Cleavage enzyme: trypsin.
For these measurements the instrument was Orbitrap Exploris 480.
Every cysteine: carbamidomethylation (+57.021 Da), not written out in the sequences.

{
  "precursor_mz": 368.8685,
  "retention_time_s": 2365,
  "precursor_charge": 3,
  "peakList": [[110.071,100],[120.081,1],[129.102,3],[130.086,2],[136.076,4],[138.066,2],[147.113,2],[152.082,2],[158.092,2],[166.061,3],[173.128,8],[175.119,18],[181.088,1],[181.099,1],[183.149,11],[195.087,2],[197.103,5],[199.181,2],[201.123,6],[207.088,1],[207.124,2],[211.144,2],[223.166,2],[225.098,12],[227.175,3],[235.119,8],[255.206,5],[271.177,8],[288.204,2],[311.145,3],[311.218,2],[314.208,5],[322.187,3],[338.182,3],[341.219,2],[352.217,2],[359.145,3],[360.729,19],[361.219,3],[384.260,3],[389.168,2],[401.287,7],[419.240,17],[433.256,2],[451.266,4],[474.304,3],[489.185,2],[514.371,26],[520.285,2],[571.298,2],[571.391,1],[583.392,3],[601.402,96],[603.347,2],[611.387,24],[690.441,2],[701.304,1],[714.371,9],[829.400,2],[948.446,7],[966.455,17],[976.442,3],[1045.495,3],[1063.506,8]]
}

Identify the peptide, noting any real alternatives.
HGGHLEVLSR
Confidence in the match: good, 90%
Next best: HGGHLEVSLR (speculative, 5%)
The peaks leave doubt about the order of one residue pair.

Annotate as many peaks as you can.
- imm. H, 110.07
- y1-NH3, 158.09
- y1, 175.12
- b2, 195.09
- b4, 389.17
- y4, 474.30
- y5, 603.35

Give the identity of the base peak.
The ion observed at m/z 110.071 is imm. H. It represents the immonium ion of histidine.